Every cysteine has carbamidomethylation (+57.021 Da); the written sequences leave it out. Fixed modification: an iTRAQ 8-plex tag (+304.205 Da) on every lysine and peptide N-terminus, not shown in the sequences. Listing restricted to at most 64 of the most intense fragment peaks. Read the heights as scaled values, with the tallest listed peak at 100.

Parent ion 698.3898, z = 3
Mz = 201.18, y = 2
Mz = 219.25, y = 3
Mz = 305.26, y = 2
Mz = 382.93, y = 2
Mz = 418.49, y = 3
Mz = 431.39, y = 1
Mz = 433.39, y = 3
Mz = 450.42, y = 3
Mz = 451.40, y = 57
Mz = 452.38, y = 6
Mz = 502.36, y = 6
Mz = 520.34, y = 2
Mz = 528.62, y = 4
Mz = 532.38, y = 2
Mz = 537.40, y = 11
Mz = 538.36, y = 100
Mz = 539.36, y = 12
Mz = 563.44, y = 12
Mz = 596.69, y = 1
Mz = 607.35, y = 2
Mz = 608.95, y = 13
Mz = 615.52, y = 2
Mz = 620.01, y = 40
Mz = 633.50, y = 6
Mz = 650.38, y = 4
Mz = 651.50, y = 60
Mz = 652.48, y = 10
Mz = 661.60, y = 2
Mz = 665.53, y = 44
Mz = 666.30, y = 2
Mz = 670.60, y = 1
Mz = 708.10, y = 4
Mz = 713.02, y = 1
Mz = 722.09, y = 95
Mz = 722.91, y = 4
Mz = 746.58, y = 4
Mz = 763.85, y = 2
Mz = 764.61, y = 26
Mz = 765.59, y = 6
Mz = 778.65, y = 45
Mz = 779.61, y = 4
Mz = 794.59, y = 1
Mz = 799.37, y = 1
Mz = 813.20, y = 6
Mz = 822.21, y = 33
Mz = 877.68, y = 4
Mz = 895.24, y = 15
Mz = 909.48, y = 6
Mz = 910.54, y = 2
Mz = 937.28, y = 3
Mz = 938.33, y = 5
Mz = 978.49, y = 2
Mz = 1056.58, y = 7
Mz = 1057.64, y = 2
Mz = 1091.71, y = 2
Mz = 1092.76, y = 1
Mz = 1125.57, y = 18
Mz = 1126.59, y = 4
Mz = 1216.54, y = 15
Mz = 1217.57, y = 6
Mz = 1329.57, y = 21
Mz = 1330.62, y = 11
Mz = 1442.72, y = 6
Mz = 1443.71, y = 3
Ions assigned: 451.40 (y1); 538.36 (y2); 651.50 (y3); 764.61 (y4); 382.93 (y4^2+); 877.68 (y5); 650.38 (y8^2+); 708.10 (y9^2+); 532.38 (b2); 909.48 (b5); 1056.58 (b6); 1216.54 (b7); 608.95 (b7^2+); 1329.57 (b8); 665.53 (b8^2+); 1442.72 (b9); 722.09 (b9^2+); 778.65 (b10^2+); 822.21 (b11^2+); 433.39 (y1-18); 633.50 (y3-18); 746.58 (y4-18); 452.38 (y1 13C); 539.36 (y2 13C); 652.48 (y3 13C); 765.59 (y4 13C); 910.54 (b5 13C); 1057.64 (b6 13C); 1217.57 (b7 13C); 1330.62 (b8 13C); 1443.71 (b9 13C)
Possible identities: {"LNFDDFCIILSK": 0.99}
Modified residues: only the fixed ones
Cleavages seen: 10 of 11
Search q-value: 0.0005
Protein: EF-hand calcium binding domain 7 (Efcab7, A0A8I5Y0R4)
Measured neutral mass: 2092.148 Da
Order taken from the database: L1-N2

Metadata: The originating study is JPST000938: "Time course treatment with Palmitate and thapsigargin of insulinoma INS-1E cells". Species sampled: Rattus rattus. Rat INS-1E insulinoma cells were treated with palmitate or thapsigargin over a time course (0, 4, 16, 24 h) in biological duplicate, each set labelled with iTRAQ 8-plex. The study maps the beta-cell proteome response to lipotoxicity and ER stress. Enzymatic digestion was performed using trypsin. Spectra from LTQ Orbitrap Velos, fragmentation method CID. Low-resolution MS/MS; allow 0.5 m/z on fragment masses.